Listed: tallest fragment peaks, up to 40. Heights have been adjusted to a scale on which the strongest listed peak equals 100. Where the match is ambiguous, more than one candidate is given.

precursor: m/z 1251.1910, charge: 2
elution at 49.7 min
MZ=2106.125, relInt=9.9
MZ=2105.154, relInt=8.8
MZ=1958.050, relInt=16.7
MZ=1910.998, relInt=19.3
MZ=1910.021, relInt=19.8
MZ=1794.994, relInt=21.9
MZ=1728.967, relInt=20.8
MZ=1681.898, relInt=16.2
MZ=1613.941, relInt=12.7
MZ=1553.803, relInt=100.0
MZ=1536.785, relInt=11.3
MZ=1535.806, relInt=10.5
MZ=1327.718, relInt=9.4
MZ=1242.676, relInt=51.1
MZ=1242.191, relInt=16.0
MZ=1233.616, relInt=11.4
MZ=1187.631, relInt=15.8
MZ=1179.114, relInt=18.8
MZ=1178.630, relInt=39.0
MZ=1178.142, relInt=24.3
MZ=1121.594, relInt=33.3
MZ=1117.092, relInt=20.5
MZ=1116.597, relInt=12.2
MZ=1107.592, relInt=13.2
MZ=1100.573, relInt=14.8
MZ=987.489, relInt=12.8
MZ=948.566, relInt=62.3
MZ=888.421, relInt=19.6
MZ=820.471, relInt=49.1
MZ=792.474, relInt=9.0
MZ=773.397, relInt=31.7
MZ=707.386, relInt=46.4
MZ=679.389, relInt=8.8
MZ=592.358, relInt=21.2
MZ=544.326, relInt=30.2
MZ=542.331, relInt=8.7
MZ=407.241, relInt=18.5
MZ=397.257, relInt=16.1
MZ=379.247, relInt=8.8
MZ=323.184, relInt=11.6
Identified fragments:
mz,ion
397.257,y3 +HIK
544.326,y4 +F
773.397,y6 +ND
888.421,y7 +D
987.489,y8 +V
1100.573,y9 +L
1327.718,y11 +NI
1553.803,y13 +PE
1681.898,y14 +K
1794.994,y15 +L
1910.021,y16 +D
1116.597,y18^2 +HK[Carbamidomethyl]
407.241,b4
592.358,b5 +K[Carbamidomethyl]
707.386,b6 +D
820.471,b7 +L
948.566,b8 +K
1613.941,b14
1728.967,b15 +D
1958.050,b17 +ND
1121.594,b19^2 +FH
1178.142,b20^2 +I
379.247,y3-18
1535.806,y13-18
1536.785,y13-17
1107.592,y18-18^2
679.389,a6
792.474,a7
1242.191,p-18^2
1242.676,p-17^2
323.184,internal HK[Carbamidomethyl]
542.331,internal K[Carbamidomethyl]DLK
1117.092,y18^2+i
Top candidate: GVIHK[Carbamidomethyl]DLKPENILVDNDFHIK
P(correct): 85%
Lower-ranked matches: none of these, probability 15%
Intensity explained: 86% | Backbone bonds with an ion: 15 of 20 | Source protein: Receptor-interacting serine/threonine-protein kinase 1 (RIPK1, Q13546) | Residues: 133-153 | Protein's organism: Homo sapiens | Order not shown by the fragments: G1-I3, P9-E10, N11-I12, N16-D17

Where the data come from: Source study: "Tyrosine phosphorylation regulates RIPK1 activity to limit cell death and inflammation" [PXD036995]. The sample under study is from Homo sapiens. The study asks how tyrosine phosphorylation of RIPK1 regulates TNF-induced cell death and inflammation. For the proteomics part, Flag-tagged human RIPK1 was overexpressed in HEK293T cells and immunoprecipitated to identify associated proteins, including candidate kinases, by LC-MS/MS of excised gel bands. The sample: strain: HEK293T; material: cells; genotype: overexpression of Flag-tagged human RIPK1; treatment: anti-Flag pull-down of Flag-RIPK1; extract: anti-Flag immunoprecipitate, in-gel tryptic digest. Cleavage enzyme: trypsin. Run on Orbitrap Fusion, fragmented with HCD.